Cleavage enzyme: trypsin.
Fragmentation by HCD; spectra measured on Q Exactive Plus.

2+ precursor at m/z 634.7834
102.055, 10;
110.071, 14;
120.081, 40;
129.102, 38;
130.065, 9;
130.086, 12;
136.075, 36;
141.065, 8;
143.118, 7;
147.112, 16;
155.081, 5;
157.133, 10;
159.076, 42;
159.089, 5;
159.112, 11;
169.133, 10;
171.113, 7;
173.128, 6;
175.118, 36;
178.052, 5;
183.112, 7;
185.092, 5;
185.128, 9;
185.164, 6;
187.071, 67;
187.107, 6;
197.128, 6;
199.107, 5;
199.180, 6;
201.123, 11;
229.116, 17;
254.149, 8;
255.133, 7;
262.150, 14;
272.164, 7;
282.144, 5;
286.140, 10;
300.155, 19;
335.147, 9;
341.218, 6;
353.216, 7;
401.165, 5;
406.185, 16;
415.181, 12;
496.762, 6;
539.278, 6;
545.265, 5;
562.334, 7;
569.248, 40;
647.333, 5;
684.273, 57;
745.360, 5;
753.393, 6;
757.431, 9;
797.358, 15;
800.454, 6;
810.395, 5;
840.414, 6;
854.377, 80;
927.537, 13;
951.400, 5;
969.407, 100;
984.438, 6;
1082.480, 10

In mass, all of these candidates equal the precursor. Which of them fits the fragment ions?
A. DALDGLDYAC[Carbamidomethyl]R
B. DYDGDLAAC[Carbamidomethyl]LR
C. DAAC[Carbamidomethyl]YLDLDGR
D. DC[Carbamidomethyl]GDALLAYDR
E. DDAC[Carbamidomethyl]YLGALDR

Option A. Count of matched b and y ions: 12 for A, 1 for B, 3 for C, 1 for D and 1 for E.

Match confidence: very strong
Fragment assignments: 969.407 y8; 854.377 y7; 187.071 b2; 684.273 y5; 159.076 a2; 569.248 y4; 136.075 immonium Y; 175.118 y1; 300.155 b3; 229.116 internal-LD; 406.185 y3; 797.358 y6; 415.181 b4; 201.123 internal-LD-28; 286.140 internal-LDG; 157.133 internal-AL-28; 1082.480 y9; 185.128 internal-AL; 335.147 y2; 143.118 internal-GL-28; 171.113 internal-GL; 951.400 y8-18; 282.144 b3-18; 401.165 internal-DGLD